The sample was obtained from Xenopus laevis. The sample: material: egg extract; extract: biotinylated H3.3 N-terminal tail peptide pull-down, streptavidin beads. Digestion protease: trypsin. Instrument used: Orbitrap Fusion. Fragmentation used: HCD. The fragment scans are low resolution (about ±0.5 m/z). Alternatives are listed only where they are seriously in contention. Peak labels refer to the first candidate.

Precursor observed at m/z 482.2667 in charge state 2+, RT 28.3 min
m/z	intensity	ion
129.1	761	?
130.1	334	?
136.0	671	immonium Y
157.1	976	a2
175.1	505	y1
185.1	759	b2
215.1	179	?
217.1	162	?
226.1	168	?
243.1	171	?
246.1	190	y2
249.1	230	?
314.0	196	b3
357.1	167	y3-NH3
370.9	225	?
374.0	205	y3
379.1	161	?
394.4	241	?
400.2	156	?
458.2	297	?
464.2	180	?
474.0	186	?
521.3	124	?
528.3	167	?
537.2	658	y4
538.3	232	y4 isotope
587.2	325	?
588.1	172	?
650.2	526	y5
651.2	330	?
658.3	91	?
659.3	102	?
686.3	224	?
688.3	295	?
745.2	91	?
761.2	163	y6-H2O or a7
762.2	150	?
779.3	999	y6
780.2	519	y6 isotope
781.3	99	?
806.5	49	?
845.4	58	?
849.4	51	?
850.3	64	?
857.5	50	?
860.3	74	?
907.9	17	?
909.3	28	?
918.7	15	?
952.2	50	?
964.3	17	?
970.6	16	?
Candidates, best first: {"ALEIYQAR": "secure, 99%"}
Modified residues: none | Calculated monoisotopic mass: 962.5185 Da | Matched intensity: 53% | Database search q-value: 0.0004 | Neutral mass: 962.519 Da | Residues whose order the peaks leave open: A1-L2